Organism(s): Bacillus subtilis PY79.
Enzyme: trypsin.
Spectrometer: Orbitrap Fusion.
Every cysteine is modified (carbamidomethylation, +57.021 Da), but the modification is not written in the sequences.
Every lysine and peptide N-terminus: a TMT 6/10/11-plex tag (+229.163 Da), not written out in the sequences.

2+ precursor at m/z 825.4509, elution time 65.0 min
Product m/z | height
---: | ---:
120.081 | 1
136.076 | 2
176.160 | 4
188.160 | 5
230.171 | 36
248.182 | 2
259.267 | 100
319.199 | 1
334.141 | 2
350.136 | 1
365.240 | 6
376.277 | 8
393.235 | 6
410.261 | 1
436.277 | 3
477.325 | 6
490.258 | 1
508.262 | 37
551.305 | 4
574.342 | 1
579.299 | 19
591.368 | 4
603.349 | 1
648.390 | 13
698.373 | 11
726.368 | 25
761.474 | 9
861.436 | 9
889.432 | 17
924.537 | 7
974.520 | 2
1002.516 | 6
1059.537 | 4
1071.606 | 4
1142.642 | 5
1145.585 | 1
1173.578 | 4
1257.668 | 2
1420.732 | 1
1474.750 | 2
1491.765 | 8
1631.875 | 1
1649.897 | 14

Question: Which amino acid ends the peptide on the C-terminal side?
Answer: Lysine, written K.

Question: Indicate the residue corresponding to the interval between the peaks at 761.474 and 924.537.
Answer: Difference 163.063, in line with tyrosine (Y) (residue mass 163.063).

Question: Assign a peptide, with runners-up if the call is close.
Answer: YDAFYLGNTK
Posterior probability: 0.99
Also possible: none close

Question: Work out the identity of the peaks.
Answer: 508.262 -> b2, 230.171 -> cleaved tag, 726.368 -> b4, 579.299 -> b3, 889.432 -> b5, 1649.897 -> p, 648.390 -> y4, 698.373 -> a4, 861.436 -> a5, 761.474 -> y5, 376.277 -> y1, 924.537 -> y6, 393.235 -> b1, 1002.516 -> b6, 477.325 -> y2, 365.240 -> a1, 1142.642 -> y8, 551.305 -> a3, 1059.537 -> b7, 1173.578 -> b8, 1071.606 -> y7, 591.368 -> y3, 1257.668 -> y9, 136.076 -> imm(Y), 974.520 -> a6, 334.141 -> int. DAF, 120.081 -> imm(F), 574.342 -> y3-NH3, 1145.585 -> a8

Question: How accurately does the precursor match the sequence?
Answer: The calculated m/z is 825.4506, so the error is +0.4 ppm.

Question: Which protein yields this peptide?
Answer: Peptidoglycan-N-acetylmuramic acid deacetylase PdaA (pdaA, O34928), residues 55 to 64.

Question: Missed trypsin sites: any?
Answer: No, none.